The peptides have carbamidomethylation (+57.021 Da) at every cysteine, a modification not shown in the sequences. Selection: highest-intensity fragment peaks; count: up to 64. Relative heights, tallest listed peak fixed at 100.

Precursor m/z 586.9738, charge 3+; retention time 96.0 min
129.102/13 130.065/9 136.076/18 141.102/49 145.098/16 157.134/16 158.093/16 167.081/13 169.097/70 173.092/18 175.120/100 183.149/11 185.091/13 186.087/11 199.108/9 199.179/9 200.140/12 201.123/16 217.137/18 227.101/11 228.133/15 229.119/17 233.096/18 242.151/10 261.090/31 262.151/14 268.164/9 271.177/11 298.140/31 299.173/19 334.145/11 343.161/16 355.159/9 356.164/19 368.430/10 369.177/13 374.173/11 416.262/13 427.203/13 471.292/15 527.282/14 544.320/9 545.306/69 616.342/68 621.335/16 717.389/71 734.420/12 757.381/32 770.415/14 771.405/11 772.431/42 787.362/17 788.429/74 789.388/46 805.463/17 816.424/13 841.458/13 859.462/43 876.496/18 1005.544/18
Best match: EMLANIDLAATAEQLR
Estimated confidence: 99%
Runners-up: none
Modified residues: none; Chemical formula: C74H127N21O26S; Theoretical neutral mass: 1757.8982 Da; Mass error: +0.8 ppm; Protein: DNA-directed RNA polymerase subunit beta' (rpoC, A1B017); Species: Paracoccus denitrificans; Neutral mass: 1757.900 Da
Peaks accounted for:
129.102/13 [none] 130.065/9 [none] 136.076/18 [none] 141.102/49 [none] 145.098/16 [internal-AT-CO] 157.134/16 [none] 158.093/16 [y1-NH3] 167.081/13 [none] 169.097/70 [none] 173.092/18 [internal-AT] 175.120/100 [y1] 183.149/11 [none] 185.091/13 [none] 186.087/11 [internal-AN] 199.108/9 [none] 199.179/9 [none] 200.140/12 [internal-NI-CO] 201.123/16 [internal-ID-CO] 217.137/18 [none] 227.101/11 [none] 228.133/15 [internal-NI] 229.119/17 [internal-ID] 233.096/18 [a2] 242.151/10 [internal-QL] 261.090/31 [b2] 262.151/14 [none] 268.164/9 [none] 271.177/11 [y2-NH3] 298.140/31 [none] 299.173/19 [internal-LAN] 334.145/11 [none] 343.161/16 [internal-NID] 355.159/9 [none] 356.164/19 [b3-H2O] 368.430/10 [none] 369.177/13 [none] 374.173/11 [b3] 416.262/13 [y3] 427.203/13 [b4-H2O] 471.292/15 [none] 527.282/14 [none] 544.320/9 [none] 545.306/69 [y4] 616.342/68 [y5] 621.335/16 [none] 717.389/71 [y6] 734.420/12 [none] 757.381/32 [none] 770.415/14 [y7-H2O] 771.405/11 [y7-NH3] 772.431/42 [none] 787.362/17 [b7] 788.429/74 [y7] 789.388/46 [none] 805.463/17 [none] 816.424/13 [none] 841.458/13 [y8-H2O] 859.462/43 [y8] 876.496/18 [none] 1005.544/18 [none]

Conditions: Sampled organism(s): Paracoccus denitrificans PD1222. The sample: strain: PD1222; material: cells; time: mid-exponential phase; extract: SDS lysate, tryptic peptides (SP3). The digestion used trypsin. Instrument used: Q Exactive.